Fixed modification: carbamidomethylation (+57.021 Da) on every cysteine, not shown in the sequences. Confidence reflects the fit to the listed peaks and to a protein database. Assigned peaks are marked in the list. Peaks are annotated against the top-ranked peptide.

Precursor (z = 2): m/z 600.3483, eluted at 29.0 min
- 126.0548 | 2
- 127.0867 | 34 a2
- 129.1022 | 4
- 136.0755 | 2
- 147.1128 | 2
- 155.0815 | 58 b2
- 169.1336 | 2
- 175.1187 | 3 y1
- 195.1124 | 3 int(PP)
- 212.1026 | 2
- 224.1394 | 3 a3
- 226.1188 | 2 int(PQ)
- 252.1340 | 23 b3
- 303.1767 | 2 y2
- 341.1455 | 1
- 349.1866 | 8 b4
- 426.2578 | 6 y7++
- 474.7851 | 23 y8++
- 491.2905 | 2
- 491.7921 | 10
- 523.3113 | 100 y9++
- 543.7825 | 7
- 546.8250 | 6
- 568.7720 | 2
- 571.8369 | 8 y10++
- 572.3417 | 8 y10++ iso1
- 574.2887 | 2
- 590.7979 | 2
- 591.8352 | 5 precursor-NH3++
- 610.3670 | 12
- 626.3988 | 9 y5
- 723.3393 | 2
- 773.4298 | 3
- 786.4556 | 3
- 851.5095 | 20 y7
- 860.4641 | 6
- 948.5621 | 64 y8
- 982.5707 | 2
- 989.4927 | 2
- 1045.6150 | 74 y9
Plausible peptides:
* GPPPPQPLLQR, 0.99

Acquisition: Experimental condition: run type: standard. Precursors were fragmented using HCD. The sample consists of synthetic peptides.